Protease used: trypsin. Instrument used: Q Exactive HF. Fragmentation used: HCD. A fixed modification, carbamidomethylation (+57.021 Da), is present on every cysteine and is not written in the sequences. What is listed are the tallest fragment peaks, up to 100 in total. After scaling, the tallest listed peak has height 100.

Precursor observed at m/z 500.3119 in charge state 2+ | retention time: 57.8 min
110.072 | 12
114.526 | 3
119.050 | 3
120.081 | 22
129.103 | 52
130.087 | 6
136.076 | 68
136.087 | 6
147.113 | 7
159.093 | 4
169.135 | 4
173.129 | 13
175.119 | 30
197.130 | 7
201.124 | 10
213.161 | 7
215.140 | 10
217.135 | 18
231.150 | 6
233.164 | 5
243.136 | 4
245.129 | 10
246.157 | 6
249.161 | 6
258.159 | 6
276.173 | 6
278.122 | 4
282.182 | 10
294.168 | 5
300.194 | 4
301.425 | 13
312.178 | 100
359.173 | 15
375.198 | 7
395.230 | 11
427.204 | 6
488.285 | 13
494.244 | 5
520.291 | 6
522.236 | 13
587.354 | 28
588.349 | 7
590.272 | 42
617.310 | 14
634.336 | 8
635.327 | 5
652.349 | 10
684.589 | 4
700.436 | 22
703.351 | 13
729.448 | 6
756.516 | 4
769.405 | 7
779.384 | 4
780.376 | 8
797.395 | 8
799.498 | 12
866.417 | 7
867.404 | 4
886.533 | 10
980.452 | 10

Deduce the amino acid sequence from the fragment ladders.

For the precursor at m/z 500.3119 in charge state 2+, the neutral mass is 998.609 Da.

The y-ion series, read from the C-terminus, with a start of 19.018 (water plus a proton):
y1 175.119: +156.101 = R
y2 246.157: +71.038 = A
y3 375.198: +129.041 = E
y4 488.285: +113.087 = L/I
y5 587.354: +99.069 = V
y6 700.436: +113.082 = L/I
y7 799.498: +99.062 = V
y8 886.533: +87.035 = S
Subtract the last y ion from the whole peptide (MH+): 113.08 = L/I

For the b series, read from the N-terminus and start from a proton (1.007):
b2 201.124: +200.117 = a gap (could be L/I + S, or T + V, in either order)
b3 300.194: +99.070 = V

Record: peptide LSVLVLEAR, matched; mass 998.612 Da, calculated. Caveat: nothing in these steps tells L from I.

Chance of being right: 99%
Annotation: 175.12: y1; 587.35: y5; 700.44: y6; 173.13: a2; 488.29: y4; 799.50: y7; 201.12: b2; 282.18: b3-H2O; 886.53: y8; 375.20: y3; 246.16: y2; 300.19: b3
Apparently also in the isolation window: KFPFNYIYDHR (3+, m/z 500.59): 276.17: b2; 312.18: y2; 427.20: y3; 520.29: b4; 590.27: y4; 634.34: b5; 703.35: y5; 797.40: b6; 866.42: y6